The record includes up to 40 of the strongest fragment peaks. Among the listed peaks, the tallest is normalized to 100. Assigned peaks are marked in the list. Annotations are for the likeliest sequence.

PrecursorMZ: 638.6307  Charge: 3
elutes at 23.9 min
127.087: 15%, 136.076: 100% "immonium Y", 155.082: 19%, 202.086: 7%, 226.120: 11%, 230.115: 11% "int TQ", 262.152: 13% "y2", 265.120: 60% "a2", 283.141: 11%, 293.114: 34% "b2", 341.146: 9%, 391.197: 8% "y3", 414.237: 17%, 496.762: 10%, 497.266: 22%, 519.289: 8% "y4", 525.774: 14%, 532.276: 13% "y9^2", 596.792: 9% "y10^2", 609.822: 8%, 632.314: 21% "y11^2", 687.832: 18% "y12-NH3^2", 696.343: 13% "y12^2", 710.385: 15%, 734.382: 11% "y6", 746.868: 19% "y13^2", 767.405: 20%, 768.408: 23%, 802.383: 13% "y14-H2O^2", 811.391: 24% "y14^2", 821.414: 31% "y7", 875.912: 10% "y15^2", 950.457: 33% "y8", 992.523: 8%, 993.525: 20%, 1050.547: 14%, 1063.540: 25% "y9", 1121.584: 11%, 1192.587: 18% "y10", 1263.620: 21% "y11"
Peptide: YEETQAELESSQKESR
Conf.: 99%
Runners-up: n/a
Mods: none
Chemical formula: C78H124N22O34
Precursor mass error: +2.7 ppm
Share of listed intensity explained: 67%
Bonds covered: 13 of 15
Protein: LOW QUALITY PROTEIN: myosin-7B (MYH7B, A0ABM5G4M9)
Residues: 1473-1488
Further peaks fit a co-eluting peptide: GPAGPQGPSGAPGPK/2 at m/z 637.83, with b2 155.082, b3 226.120, b4 283.141, y8 710.385, y9 767.405, y11 992.523

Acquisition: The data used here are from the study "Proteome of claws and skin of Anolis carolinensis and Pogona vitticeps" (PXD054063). Organisms in this study: Anolis carolinensis and Pogona vitticeps. Peptides were produced with trypsin as the protease. Instrument used: Orbitrap Exploris 480. Fragmentation used: HCD.